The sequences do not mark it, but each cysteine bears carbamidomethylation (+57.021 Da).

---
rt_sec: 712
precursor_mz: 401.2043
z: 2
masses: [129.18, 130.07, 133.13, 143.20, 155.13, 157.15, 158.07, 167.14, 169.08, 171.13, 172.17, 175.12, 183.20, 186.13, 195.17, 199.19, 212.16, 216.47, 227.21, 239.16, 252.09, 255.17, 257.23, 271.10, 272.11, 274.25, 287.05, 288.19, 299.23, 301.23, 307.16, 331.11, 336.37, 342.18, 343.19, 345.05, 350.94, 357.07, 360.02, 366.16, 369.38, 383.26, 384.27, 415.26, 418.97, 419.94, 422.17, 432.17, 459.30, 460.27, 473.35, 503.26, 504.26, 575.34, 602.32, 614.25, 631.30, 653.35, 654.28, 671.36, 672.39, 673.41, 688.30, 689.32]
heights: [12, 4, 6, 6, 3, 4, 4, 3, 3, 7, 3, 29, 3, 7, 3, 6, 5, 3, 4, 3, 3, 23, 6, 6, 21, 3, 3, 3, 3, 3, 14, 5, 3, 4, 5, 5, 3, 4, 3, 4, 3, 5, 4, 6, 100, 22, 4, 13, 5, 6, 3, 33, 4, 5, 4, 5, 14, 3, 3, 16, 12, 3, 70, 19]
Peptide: LGQACPR
Match confidence: secure
Modified residues: only the fixed ones
Formula: C32H56N12O10S
Theoretical neutral mass: 800.3963 Da
Intensity explained: 46%
Backbone bonds with an ion: 6 of 6
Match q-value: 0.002
From protein: Neuron navigator 3 (NAV3, Q8IVL0)
Residues: 744-750
Organism: Homo sapiens
Order not fixed by the main ion series: none
Assigned peaks: 175.12 -> y1 | 272.11 -> y2 | 432.17 -> y3 | 503.26 -> y4 | 631.30 -> y5 | 688.30 -> y6 | 171.13 -> b2 | 299.23 -> b3 | 157.15 -> y1-H2O | 158.07 -> y1-NH3 | 255.17 -> y2-NH3 | 614.25 -> y5-NH3 | 671.36 -> y6-NH3 | 143.20 -> a2 | 271.10 -> a3 | 504.26 -> y4 M+1 | 689.32 -> y6 M+1

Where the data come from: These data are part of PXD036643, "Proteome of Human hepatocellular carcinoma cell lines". Species sampled: Homo sapiens. Cells lysed in T-PER with sonication, FASP trypsin digestion, high-pH reversed-phase tip fractionation into six fractions; nanoLC C18 80-min gradient on Orbitrap Fusion Lumos, DDA with HCD and ion-trap MS2. Proteins were digested with trypsin. Fragmentation type: HCD. Low-resolution MS/MS; allow 0.5 m/z on fragment masses.